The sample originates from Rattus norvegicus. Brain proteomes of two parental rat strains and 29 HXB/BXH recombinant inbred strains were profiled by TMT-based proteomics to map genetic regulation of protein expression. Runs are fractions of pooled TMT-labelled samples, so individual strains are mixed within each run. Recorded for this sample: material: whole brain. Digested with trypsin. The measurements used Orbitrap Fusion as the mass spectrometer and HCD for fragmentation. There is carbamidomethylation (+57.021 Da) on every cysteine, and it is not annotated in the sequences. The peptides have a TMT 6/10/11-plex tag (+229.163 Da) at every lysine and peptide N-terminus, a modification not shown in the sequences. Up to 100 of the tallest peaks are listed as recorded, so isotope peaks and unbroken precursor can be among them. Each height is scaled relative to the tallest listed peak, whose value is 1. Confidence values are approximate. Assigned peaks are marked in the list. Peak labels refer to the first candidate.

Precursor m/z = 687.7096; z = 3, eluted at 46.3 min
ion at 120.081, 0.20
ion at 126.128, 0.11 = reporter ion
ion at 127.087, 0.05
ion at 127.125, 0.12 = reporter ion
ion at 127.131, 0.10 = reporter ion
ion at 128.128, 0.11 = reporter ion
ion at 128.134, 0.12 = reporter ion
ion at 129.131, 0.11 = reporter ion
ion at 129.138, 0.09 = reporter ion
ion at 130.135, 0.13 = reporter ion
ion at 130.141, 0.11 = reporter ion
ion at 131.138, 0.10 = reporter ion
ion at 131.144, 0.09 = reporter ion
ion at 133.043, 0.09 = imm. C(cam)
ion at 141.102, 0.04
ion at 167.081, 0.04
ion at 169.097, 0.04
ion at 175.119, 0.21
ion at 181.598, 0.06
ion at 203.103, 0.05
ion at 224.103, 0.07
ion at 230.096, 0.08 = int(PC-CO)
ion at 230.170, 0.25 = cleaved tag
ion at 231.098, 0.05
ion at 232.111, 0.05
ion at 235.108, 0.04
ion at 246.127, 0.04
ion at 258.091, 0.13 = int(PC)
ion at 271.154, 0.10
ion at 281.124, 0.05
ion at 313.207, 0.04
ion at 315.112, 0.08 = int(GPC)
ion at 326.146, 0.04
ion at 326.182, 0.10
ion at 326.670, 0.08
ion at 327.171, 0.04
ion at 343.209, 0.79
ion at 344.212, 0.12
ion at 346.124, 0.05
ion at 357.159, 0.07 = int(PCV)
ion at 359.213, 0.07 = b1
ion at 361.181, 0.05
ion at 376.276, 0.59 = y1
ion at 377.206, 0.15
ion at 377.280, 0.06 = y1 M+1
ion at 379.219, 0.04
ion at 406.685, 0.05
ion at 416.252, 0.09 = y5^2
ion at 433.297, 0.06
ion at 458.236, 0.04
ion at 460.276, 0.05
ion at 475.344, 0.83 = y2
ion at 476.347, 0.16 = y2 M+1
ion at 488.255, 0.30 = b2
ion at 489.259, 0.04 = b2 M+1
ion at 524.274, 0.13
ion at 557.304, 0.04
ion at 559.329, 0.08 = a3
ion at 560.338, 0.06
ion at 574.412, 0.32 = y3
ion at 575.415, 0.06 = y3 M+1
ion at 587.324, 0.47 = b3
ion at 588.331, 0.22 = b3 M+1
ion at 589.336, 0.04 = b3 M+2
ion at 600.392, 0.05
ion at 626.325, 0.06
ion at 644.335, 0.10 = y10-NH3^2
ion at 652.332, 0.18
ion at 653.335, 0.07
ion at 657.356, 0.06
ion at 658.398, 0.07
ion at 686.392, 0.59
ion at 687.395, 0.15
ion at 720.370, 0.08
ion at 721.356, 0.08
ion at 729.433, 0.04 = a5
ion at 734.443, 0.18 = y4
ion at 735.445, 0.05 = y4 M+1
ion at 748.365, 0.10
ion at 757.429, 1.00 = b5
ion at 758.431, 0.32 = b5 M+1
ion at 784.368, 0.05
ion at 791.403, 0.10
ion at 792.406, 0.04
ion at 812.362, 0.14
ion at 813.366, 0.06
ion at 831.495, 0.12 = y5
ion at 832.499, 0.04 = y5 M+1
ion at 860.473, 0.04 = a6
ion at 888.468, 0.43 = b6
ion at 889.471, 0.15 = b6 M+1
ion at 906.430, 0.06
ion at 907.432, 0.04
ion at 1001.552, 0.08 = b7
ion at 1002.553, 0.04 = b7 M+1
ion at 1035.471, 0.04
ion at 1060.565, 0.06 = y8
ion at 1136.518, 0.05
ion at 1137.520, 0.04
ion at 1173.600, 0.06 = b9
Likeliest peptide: EEVVAMIGDGPCVVK
Chance of being right: 99%
Intensity explained: 61%
Bonds covered: 12 of 14
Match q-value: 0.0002
Organism: Rattus norvegicus
Measured neutral mass: 2060.107 Da
Residues whose order the peaks leave open: V4-A5, G8-D9